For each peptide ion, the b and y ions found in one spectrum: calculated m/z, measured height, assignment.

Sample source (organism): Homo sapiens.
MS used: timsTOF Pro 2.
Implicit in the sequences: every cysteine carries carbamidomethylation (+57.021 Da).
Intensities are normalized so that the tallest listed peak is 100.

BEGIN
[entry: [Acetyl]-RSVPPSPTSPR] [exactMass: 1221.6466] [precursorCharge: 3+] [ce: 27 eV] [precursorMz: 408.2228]
m/e|RelativeIntensity %|label
359.204|100|y3
460.251|56|y4
482.272|41|b4
557.304|34|y5
666.357|88|b6
END

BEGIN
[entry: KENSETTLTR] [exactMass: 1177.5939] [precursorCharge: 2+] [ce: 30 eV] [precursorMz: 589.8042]
m/e|RelativeIntensity %|label
372.188|100|b3
591.346|86|y5
720.389|94|y6
807.421|49|y7
903.442|73|b8
921.464|65|y8
1050.506|20|y9
END

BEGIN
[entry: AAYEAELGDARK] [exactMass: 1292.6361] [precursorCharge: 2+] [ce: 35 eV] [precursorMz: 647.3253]
m/e|RelativeIntensity %|label
303.214|35|y2
306.145|45|b3
374.251|62|y3
435.187|50|b4
489.278|76|y4
506.225|51|b5
546.299|73|y5
635.267|45|b6
659.383|45|y6
748.351|29|b7
788.426|66|y7
805.373|27|b8
859.463|100|y8
988.506|36|y9
1147.538|43|b11
1151.569|31|y10
1222.606|29|y11
END

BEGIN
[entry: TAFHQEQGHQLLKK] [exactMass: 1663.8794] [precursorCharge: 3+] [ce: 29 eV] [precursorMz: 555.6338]
m/e|RelativeIntensity %|label
275.208|39|y2
457.219|41|b4
501.376|35|y4
585.278|10|b5
629.434|36|y5
639.305|100|b11 2+
673.370|59|y11 2+
695.847|47|b12 2+
714.321|43|b6
746.905|35|y12 2+
782.423|52|y13 2+
823.515|85|y7
END

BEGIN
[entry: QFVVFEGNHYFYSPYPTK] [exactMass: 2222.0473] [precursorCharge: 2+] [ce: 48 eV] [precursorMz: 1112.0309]
m/e|RelativeIntensity %|label
345.213|31|y3
375.203|29|b3
474.271|100|b4
692.361|24|y6
1002.493|50|y8
1165.556|49|y9
1221.569|30|b10
1531.700|30|b12
END

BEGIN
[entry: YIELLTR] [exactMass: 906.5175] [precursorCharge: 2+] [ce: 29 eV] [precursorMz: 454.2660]
m/e|RelativeIntensity %|label
277.155|74|b2
389.251|68|y3
406.197|38|b3
502.335|36|y4
631.377|100|y5
632.365|19|b5
744.461|78|y6
END

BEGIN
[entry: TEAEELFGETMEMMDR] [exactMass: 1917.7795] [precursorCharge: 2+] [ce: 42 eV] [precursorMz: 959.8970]
m/e|RelativeIntensity %|label
290.146|80|y2
421.186|65|y3
431.177|59|b4
552.227|52|y4
560.220|66|b5
673.304|35|b6
681.269|29|y5
812.310|73|y6
820.372|100|b7
913.358|71|y7
1042.400|52|y8
1099.422|46|y9
1107.484|90|b10
1246.490|49|y10
1359.574|29|y11
1488.617|33|y12
END